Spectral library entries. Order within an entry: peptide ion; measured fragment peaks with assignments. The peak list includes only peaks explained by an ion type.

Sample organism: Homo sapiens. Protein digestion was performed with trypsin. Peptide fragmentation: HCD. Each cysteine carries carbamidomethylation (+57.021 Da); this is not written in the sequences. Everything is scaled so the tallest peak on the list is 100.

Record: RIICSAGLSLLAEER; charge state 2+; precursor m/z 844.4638
102.06	12	Imm-E
112.09	15	Imm-R-17
157.11	16	y1-18
158.09	19	y1-17
173.09	10	internal AE-28
173.13	11	internal LS-28
175.12	100	y1
185.13	9	internal LA
201.09	23	internal AE
201.12	10	internal LS
253.16	9	b2-17
287.13	14	y2-17
304.16	70	y2
314.17	10	internal LAE
504.24	9	y4
758.39	9	b7
835.46	15	precursor-18^2
835.95	91	precursor-17^2
940.51	14	b9-18
958.51	15	b9
987.54	11	y9
1071.61	20	b10
1145.61	11	y11
1184.68	9	b11
1305.65	11	y12
1356.77	12	a13
1384.75	22	b13
1418.72	14	y13
1513.78	13	b14
1531.81	13	y14
Match confidence: 99%

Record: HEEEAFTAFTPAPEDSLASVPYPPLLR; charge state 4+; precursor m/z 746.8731
221.13	9	internal FT-28
227.10	4	internal PE
233.13	12	internal PY-28
249.12	8	internal FT
261.12	7	internal PY
267.11	4	b2
298.20	5	y5^2
320.16	3	internal AFT
342.13	12	internal PED
413.67	6	b7-18^2
429.16	5	internal PEDS
449.19	5	b8-18^2
498.34	4	y4
510.22	5	internal PAPED
525.19	3	b4
542.25	3	internal PEDSL
578.37	5	y5-17
582.26	4	b10^2
595.39	23	y5
596.23	9	b5
613.28	5	internal PEDSLA
743.30	8	b6
758.46	4	y6
826.34	10	b7-18
844.35	7	b7
855.51	100	y7
871.37	3	b16-18^2
897.37	8	b8-18
915.38	22	b8
954.59	3	y8
1041.61	7	y9
1062.45	9	b9
1112.65	6	y10
1145.50	4	b10-18
1163.50	7	b10
1331.60	4	b12
Match confidence: 99%

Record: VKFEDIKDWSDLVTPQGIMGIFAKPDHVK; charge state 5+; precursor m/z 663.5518
101.07	4	Imm-Q
120.08	22	Imm-F
129.10	59	y1-18
143.12	4	internal GI-28
159.09	9	Imm-W
171.11	4	internal GI
201.12	10	internal VT
226.12	20	internal PQ
228.17	14	b2
283.14	10	internal PQG
383.24	4	y3
546.63	100	y15^3
556.32	9	y10^2
559.62	7	b14^3
559.96	11	b14^3 13C
580.32	15	y16^3
595.32	17	y5
619.31	10	b5
621.84	17	y11^2
682.33	29	b11^2
706.89	41	y13^2
723.42	7	y6
729.87	7	b12-18^2
732.39	17	b6
738.87	50	b12^2
770.92	15	y14^2
788.40	24	b13^2
788.91	29	b13^2 13C
794.45	4	y7
810.93	4	y15-17^2
819.45	86	y15^2
829.93	4	b14-18^2
830.42	8	b14-17^2
838.93	20	b14^2
869.97	17	y16^2
941.52	11	y8
1242.66	4	y11
Match confidence: 99%

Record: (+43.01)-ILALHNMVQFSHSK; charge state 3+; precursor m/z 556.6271
120.08	25	Imm-F
129.10	100	a1
147.11	6	y1
157.10	51	b1
234.15	12	y2
251.15	5	internal LH
270.18	15	b2
322.19	5	internal ALH
341.22	4	b3
358.67	5	y6-17^2
458.24	14	y4
539.26	4	y9^2
605.30	29	y5
607.79	39	y10^2
664.33	16	y11^2
699.85	56	y12^2
705.40	20	b6
715.35	7	y6-18
716.34	18	y6-17
733.36	34	y6
747.39	5	y13-18^2
747.89	16	y13-17^2
756.39	58	y13^2
832.43	13	y7
836.45	20	b7
935.51	4	b8
963.48	6	y8
1077.51	18	y9
Match confidence: 99%

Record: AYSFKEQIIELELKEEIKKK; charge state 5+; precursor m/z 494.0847
102.06	7	Imm-E
120.08	54	Imm-F
129.10	37	y1-18
130.09	4	y1-17
136.08	100	Imm-Y
147.11	8	y1
207.11	79	a2
215.14	7	internal IE-28
235.11	16	b2
243.13	8	internal IE
275.21	6	y2
276.17	4	internal FK
490.68	5	precursor-17^5
499.29	4	internal KEQI
500.64	5	y12^3
508.33	8	y8^2
572.85	8	y9^2
629.39	22	y10^2
666.73	8	y16^3
684.91	14	y11-18^2
693.92	43	y11^2
750.46	20	y12^2
774.47	4	y6
Match confidence: 99%